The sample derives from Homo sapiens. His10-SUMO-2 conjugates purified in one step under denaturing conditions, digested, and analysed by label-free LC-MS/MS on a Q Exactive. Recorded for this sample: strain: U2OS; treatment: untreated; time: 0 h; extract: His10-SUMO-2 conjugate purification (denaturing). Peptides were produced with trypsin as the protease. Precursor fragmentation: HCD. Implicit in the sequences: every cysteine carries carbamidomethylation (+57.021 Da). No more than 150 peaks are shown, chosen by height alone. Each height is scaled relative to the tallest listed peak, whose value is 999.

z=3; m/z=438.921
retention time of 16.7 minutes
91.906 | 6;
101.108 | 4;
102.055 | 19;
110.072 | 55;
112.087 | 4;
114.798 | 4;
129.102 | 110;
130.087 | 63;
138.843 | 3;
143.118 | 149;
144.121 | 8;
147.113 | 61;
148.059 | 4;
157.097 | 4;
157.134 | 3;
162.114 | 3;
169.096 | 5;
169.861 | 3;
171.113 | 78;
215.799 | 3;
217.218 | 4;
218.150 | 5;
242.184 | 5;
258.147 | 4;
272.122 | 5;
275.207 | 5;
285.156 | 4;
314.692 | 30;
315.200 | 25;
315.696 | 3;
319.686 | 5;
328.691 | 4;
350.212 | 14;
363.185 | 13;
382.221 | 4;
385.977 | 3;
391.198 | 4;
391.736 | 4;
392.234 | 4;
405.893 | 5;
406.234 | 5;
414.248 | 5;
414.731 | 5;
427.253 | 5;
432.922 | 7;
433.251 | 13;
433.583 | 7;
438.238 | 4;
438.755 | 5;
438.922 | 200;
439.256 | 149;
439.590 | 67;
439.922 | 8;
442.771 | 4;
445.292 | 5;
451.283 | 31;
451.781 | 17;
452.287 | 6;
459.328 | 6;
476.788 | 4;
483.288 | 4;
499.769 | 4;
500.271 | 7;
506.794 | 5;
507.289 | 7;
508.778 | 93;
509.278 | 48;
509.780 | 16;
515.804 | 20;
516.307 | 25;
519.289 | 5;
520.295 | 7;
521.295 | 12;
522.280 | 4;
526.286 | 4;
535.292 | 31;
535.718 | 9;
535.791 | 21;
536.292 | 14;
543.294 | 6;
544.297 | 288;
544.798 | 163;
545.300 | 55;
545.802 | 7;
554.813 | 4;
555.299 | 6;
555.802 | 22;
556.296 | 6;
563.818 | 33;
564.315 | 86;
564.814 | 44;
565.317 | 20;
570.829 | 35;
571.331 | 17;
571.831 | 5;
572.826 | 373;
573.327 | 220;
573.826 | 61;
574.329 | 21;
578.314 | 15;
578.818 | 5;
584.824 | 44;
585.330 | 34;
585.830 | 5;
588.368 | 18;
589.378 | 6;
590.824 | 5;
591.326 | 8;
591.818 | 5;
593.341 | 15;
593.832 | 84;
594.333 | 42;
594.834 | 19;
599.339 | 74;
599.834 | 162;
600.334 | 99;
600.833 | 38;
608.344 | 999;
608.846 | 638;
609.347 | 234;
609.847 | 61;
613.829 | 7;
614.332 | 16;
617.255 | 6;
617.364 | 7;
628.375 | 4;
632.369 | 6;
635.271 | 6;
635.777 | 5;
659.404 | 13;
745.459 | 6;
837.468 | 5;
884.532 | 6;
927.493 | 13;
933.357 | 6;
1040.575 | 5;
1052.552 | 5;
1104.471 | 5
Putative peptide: VANERLLRSEK - 99%
Elemental formula: C55H99N19O18
Bonds covered: 9 of 10
Source protein: Zinc finger protein Rlf (RLF, Q13129)
Position in protein: 1482-1492
Measured neutral mass: 1313.741 Da
Explained peaks: 101.11 is immonium K | 102.06 is immonium E | 112.09 is immonium R-17 | 129.10 is y1-18 | 130.09 is y1-17 | 143.12 is a2 | 144.12 is a2 M+1 | 147.11 is y1 | 171.11 is b2 | 258.15 is y2-18 | 285.16 is b3 | 363.19 is y3 | 382.22 is y9^3 | 432.92 is parent-18^3 | 433.25 is parent-17^3 | 433.58 is parent-17^3 M+1 | 438.92 is parent^3 | 439.26 is parent^3 M+1 | 439.59 is parent^3 M+2 | 439.92 is parent^3 M+3 | 442.77 is y7-17^2 | 451.28 is y7^2 | 451.78 is y7^2 M+1 | 452.29 is y7^2 M+2 | 476.79 is b8^2 | 506.79 is y8-18^2 | 507.29 is y8-17^2 | 515.80 is y8^2 | 516.31 is y8^2 M+1 | 519.29 is y4 | 563.82 is y9-18^2 | 564.32 is y9-17^2 | 564.81 is y9-17^2 M+1 | 565.32 is y9-17^2 M+2 | 572.83 is y9^2 | 573.33 is y9^2 M+1 | 573.83 is y9^2 M+2 | 574.33 is y9^2 M+3 | 584.82 is b10^2 | 585.33 is b10^2 M+1 | 585.83 is b10^2 M+2 | 599.34 is y10-18^2 | 599.83 is y10-17^2 | 600.33 is y10-17^2 M+1 | 600.83 is y10-17^2 M+2 | 608.34 is y10^2 | 608.85 is y10^2 M+1 | 609.35 is y10^2 M+2 | 609.85 is y10^2 M+3 | 632.37 is y5 | 745.46 is y6 | 884.53 is y7-17